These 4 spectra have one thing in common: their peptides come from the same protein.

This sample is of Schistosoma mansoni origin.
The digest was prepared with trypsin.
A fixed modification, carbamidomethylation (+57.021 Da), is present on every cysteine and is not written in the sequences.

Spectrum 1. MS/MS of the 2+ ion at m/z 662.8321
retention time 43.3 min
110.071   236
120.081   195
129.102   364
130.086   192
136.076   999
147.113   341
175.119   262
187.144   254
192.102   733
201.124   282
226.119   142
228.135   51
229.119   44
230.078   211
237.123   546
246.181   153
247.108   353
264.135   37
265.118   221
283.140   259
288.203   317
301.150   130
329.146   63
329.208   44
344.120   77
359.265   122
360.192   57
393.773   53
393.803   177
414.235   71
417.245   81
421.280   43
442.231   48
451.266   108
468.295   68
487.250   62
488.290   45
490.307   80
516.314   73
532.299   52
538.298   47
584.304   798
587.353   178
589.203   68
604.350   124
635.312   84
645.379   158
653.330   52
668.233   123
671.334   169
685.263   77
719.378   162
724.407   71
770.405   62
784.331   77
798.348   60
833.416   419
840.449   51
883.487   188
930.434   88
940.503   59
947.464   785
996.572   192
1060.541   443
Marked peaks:
147.113  y1
246.181  y2
359.265  y3
490.307  y4
604.350  y5
719.378  y6
360.192  y6^2
833.416  y7
947.464  y8
1060.541  y9
265.118  b2
129.102  y1-18
130.086  y1-17
930.434  y8-17
247.108  b2-18
237.123  a2
228.135  int LN
344.120  int NND
136.076  immonium Y
Peptide: YTLNNDNMLVK [secure, 99%]
Likely interfering peptide: GDGVILVSPPQKD [z=2] - b3 230.078, b4 329.146, b5 442.231, y4 487.250, y5 584.304, y6 671.334, y7 770.405, y8 883.487, y9 996.572

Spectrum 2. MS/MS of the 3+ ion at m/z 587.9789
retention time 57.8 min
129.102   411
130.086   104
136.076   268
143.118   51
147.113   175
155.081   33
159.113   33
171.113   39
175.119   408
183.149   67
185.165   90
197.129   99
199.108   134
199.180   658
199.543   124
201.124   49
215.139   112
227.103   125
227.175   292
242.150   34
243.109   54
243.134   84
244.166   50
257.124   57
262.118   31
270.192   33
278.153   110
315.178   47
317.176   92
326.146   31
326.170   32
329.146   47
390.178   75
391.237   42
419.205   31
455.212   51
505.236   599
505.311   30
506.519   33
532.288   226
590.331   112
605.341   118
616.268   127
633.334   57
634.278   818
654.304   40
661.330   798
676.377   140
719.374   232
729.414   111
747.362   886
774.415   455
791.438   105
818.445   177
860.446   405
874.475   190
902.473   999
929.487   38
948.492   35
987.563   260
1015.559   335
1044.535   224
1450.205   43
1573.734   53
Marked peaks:
175.119  y1
505.236  y4
634.278  y5
747.362  y6
860.446  y7
270.192  b2
532.288  b4
661.330  b5
774.415  b6
902.473  b7
1015.559  b8
616.268  y5-18
633.334  a5
874.475  a7
987.563  a8
199.180  int II-28
215.139  int EL-28
227.175  int II
242.150  int LQ
243.134  int EL
419.205  int RFD
Peptide: IRFDELQIIESQDR [secure, 99%]

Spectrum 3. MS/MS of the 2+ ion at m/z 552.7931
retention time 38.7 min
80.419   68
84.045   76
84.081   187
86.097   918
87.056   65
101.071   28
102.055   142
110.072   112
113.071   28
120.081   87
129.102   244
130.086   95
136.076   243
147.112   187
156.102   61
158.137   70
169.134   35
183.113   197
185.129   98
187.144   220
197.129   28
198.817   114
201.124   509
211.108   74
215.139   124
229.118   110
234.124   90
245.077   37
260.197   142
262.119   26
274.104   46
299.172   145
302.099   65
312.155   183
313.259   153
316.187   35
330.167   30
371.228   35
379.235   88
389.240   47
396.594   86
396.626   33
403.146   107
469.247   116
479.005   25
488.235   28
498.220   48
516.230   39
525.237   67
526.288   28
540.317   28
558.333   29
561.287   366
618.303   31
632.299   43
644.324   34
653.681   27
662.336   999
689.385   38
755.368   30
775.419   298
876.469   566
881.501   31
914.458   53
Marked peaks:
147.112  y1
260.197  y2
389.240  y3
561.287  y5
662.336  y6
775.419  y7
876.469  y8
229.118  b2
330.167  b3
129.102  y1-18
130.086  y1-17
371.228  y3-18
644.324  y6-18
211.108  b2-18
312.155  b3-18
526.288  b5-18
102.055  a1
201.124  a2
187.144  int TL-28
197.129  int TL-18
215.139  int TL
245.077  int DE
274.104  int TGD
302.099  int GDE
316.187  int TLT
403.146  int TGDE
84.045  immonium E-18
84.081  immonium K-17
86.097  immonium L/I
Peptide: EVTLTGDELK [secure, 99%]

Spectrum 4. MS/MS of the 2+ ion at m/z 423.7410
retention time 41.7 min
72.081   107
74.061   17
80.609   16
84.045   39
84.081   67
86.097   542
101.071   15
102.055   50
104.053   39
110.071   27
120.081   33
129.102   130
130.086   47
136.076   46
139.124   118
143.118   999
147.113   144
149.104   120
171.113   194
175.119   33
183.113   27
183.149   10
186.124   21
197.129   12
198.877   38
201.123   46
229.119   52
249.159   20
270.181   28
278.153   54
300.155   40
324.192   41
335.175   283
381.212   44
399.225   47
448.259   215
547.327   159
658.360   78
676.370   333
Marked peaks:
147.113  y1
278.153  y2
335.175  y3
448.259  y4
547.327  y5
676.370  y6
171.113  b2
300.155  b3
399.225  b4
129.102  y1-18
130.086  y1-17
658.360  y6-18
381.212  b4-18
143.118  a2
201.123  int EV-28
229.119  int EV
270.181  int VIG
72.081  immonium V
84.045  immonium E-18
84.081  immonium K-17
86.097  immonium L/I
102.055  immonium E
104.053  immonium M
Peptide: GIEVIGMK [secure, 99%]

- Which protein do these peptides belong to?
  Alpha-mannosidase (A0A3Q0KLW3).

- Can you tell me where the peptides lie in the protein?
  YTLNNDNMLVK (824-834), IRFDELQIIESQDR (962-975), GIEVIGMK (1068-1075), EVTLTGDELK (1076-1085).

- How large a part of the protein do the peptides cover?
  That is 43 of 1159 residues, so 4%.